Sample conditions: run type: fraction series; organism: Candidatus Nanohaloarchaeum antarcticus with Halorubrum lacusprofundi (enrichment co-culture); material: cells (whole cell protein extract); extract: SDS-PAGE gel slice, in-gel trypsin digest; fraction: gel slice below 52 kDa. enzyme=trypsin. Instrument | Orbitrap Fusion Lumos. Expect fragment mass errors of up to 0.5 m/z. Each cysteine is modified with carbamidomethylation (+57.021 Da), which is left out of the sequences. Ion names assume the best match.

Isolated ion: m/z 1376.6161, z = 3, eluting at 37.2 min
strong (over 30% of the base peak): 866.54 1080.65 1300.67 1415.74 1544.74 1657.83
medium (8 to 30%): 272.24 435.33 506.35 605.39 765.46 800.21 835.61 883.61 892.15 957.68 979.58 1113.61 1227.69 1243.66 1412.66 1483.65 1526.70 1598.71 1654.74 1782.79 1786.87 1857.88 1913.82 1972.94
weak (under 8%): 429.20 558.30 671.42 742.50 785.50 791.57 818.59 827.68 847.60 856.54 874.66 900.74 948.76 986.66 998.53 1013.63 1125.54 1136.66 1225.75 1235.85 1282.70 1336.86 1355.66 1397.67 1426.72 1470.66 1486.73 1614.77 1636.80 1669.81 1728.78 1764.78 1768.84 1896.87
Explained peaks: y2 = 272.24 | y3 = 435.33 | y4 = 506.35 | y5 = 605.39 | y6 = 765.46 | y7 = 866.54 | y8 = 979.58 | y9 = 1080.65 | y10 = 1243.66 | y11 = 1300.67 | y12 = 1415.74 | y13 = 1544.74 | y14 = 1657.83 | y15 = 1786.87 | y16 = 1857.88 | y17 = 1972.94 | y27++ = 1598.71 | b8 = 785.50 | b13 = 1412.66 | b14 = 1526.70 | b15 = 1654.74 | b16 = 1782.79 | b16++ = 892.15 | b17 = 1913.82 | b17++ = 957.68 | y11-H2O = 1282.70 | y12-H2O = 1397.67 | y15-H2O = 1768.84 | b15-H2O = 1636.80 | b16-H2O = 1764.78 | b17-NH3 = 1896.87
Potential peptides:
- IADGPSEDFVEHDNQQMLEDAEIEDGYTLTCVAYPR: 90%
Mods: only the fixed ones | Formula: C176H263N45O66S2 | Mass error: +5.2 ppm | Neutral mass: 4126.826 Da | Residues the ladder does not order: I1-D8, V10-D13, L18-E19, P35-R36